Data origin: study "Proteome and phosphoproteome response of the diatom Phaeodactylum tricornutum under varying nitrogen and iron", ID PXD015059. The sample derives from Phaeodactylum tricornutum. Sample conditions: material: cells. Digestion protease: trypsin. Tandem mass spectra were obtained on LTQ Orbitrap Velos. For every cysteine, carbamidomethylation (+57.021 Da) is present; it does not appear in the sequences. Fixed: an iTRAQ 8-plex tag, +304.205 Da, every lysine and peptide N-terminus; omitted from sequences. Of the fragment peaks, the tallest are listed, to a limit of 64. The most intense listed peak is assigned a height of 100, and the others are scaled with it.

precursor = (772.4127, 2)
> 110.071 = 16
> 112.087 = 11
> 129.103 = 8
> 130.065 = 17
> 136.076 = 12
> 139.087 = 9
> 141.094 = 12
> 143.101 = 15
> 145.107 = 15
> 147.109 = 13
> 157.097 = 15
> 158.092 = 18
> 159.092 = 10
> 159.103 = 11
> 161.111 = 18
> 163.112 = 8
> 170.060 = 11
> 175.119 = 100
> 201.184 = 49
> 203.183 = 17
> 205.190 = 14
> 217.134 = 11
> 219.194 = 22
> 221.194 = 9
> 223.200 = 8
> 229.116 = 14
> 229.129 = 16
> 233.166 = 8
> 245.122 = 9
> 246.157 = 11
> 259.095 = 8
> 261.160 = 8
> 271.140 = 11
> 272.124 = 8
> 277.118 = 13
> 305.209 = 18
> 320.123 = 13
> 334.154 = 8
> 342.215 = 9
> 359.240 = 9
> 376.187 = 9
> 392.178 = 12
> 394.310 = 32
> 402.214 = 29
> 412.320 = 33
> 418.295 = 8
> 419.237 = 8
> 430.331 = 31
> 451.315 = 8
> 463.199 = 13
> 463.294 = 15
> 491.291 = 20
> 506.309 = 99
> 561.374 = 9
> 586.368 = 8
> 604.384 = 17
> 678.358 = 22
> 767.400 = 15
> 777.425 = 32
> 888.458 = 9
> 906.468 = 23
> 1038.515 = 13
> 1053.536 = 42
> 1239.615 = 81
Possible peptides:
1) WFEVGDFLAR [high]
Formula: C67[13C]7H106N17[15N]O18; Precursor mass error: -1.9 ppm; Matched intensity: 42%; Bonds covered: 8 of 9; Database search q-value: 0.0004; Neutral mass: 1542.811 Da
Interpreted peaks:
112.087	immonium R-NH3
158.092	y1-NH3
159.092	immonium W
175.119	y1
229.129	y2-NH3
246.157	y2
272.124	internal VGD
320.123	internal GDF
342.215	y3-NH3
359.240	y3
376.187	internal FEV
463.294	a1
491.291	b1
506.309	y4
678.358	y6
767.400	b3
777.425	y7
888.458	y8-H2O
906.468	y8
1038.515	b6
1053.536	y9